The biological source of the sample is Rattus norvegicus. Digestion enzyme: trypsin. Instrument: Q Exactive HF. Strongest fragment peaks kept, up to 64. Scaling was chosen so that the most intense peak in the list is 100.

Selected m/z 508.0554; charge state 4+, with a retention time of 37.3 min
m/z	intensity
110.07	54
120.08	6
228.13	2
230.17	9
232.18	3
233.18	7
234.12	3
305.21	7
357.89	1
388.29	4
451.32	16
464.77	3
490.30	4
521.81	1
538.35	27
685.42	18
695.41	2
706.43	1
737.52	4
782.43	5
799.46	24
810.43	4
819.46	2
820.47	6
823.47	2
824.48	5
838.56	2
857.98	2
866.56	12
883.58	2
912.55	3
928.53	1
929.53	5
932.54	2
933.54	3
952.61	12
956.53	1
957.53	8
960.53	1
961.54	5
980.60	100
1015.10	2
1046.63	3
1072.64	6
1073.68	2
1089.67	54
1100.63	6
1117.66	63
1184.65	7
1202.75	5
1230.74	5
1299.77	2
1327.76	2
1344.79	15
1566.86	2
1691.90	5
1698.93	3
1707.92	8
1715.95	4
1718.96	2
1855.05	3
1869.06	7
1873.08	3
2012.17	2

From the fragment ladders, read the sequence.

Precursor record: m/z 508.0554 | charge 4+ | neutral mass 2028.192 Da.

y series from the C-terminal end, starting value H2O + H+ (19.018):
y1 451.32: +432.30 = K(+304.21)
y2 538.35: +87.03 = S
y3 685.42: +147.07 = F
y4 799.46: +114.04 = N
y5 912.55: +113.09 = L/I
From the final y ion to the full peptide (MH+): 1116.65 = residues not identified by this step

b series | from N-terminus | start H+ (1.007):
b1 737.52: +736.51 = K(+304.21) with the terminal +304.21
b2 866.56: +129.04 = E
b3 980.60: +114.04 = N
b4 1117.66: +137.06 = H
b5 1230.74: +113.08 = L/I
b6 1344.79: +114.05 = N
Last b ion to whole peptide (MH+, less water): 666.40 = residues not identified by this step

Matched peptide: [TMTpro]-K[TMTpro]ENHLNFSK[TMTpro]. Calculated mass: 2028.194 Da. Caveat: nothing in these steps tells L from I.

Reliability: confident, 99%
Ions assigned: immonium H 110.07; immonium F 120.08; internal-LN 228.13; whole tag 305.21; y1 451.32; y2 538.35; y3 685.42; b1 737.52; y4-NH3 782.43; y4 799.46; a2 838.56; b2 866.56; y5 912.55; a3 952.61; b3 980.60; parent 2+ 1015.10; a4 1089.67; b4-NH3 1100.63; b4 1117.66; a5 1202.75; b5 1230.74; b6-NH3 1327.76; b6 1344.79